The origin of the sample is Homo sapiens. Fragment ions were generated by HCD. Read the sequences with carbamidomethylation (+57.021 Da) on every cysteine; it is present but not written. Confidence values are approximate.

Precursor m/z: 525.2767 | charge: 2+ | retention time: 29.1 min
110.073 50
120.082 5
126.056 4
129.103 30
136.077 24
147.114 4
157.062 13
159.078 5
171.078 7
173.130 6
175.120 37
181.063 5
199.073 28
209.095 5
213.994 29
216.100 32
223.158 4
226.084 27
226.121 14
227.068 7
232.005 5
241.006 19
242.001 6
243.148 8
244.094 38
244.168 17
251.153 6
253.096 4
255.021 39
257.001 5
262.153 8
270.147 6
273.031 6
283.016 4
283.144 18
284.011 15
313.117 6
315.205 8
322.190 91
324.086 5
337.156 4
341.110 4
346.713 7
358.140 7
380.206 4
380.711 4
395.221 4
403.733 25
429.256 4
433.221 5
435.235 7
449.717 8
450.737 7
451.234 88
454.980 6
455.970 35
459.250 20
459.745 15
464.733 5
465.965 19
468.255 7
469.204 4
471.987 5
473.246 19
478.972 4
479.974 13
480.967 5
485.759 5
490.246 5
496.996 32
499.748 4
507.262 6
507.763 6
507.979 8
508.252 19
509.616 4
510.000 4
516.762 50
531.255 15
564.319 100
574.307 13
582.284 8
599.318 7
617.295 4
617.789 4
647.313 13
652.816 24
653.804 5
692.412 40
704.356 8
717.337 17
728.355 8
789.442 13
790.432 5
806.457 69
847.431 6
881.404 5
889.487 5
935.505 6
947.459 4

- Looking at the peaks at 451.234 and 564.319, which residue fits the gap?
  The interval measures 113.085 and matches leucine or isoleucine (L/I), residue mass 113.084.

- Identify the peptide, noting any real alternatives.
  NENKIEFR
Probability correct: 99%

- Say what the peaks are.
  * 175.120 = y1+
* 322.190 = y2+
* 451.234 = y3+
* 564.319 = y4+
* 692.412 = y5+
* 346.713 = y5++
* 806.457 = y6+
* 403.733 = y6++
* 935.505 = y7+
* 468.255 = y7++
* 244.094 = b2+
* 358.140 = b3+
* 599.318 = b5+
* 728.355 = b6+
* 433.221 = y3-H2O+
* 789.442 = y6-NH3+
* 395.221 = y6-NH3++
* 459.250 = y7-H2O++
* 459.745 = y7-NH3++
* 226.084 = b2-H2O+
* 227.068 = b2-NH3+
* 341.110 = b3-NH3+
* 469.204 = b4-NH3+
* 582.284 = b5-NH3+
* 216.100 = a2+
* 516.762 = precursor-NH3++
* 243.148 = int NK
* 120.082 = immonium F

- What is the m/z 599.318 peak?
  The ion b5+ gives the peak at m/z 599.318; it corresponds to the first 5 residues (NENKI), charge 1+.